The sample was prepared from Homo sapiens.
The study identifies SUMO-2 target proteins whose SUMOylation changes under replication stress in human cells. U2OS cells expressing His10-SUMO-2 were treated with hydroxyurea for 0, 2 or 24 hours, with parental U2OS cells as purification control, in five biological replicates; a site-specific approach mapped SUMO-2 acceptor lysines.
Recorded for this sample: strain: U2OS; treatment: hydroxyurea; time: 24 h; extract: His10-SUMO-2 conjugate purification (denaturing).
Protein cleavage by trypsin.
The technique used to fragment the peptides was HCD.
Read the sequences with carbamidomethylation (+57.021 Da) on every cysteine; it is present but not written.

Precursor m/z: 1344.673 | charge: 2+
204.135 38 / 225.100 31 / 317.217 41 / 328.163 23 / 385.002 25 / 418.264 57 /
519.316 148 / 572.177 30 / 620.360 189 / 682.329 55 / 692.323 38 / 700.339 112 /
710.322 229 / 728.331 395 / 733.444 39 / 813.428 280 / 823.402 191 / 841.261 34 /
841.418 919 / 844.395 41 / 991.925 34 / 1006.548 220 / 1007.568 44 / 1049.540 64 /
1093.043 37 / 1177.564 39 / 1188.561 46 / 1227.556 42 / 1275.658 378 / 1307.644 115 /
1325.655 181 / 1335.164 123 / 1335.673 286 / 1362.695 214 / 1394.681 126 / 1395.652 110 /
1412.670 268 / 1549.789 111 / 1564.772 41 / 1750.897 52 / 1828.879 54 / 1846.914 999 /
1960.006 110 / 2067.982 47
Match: ELNFSHLPSNSVSPGDCLLTTTLGK as its M+1 isotope (0.90)
Chemical formula: C116H187N31O40S
Matched intensity: 89%
Backbone bonds with an ion: 11 of 24
Protein's organism: Homo sapiens
Precursor neutral mass: 2687.331 Da (M+1 peak)
Order not fixed by the main ion series: E1-H6, P8-V12, P14-D16, C17-L18, G24-K25
Assigned peaks: 1846.914 [y18], 841.418 [b7], 728.331 [b6], 1275.658 [y12], 1335.673 [p-NH3++], 813.428 [a7], 1412.670 [b13], 710.322 [b6-H2O], 1006.548 [y9], 1362.695 [y13], 823.402 [b7-H2O], 620.360 [y6], 1325.655 [b12], 519.316 [y5], 1394.681 [b13-H2O], 1335.164 [p-H2O++], 1307.644 [b12-H2O], 700.339 [a6], 1395.652 [b13-NH3], 1960.006 [y19], 418.264 [y4], 1828.879 [y18-H2O], 2067.982 [b19], 317.217 [y3], 1177.564 [b22-NH3++], 733.444 [y7], 204.135 [y2], 225.100 [int. SH]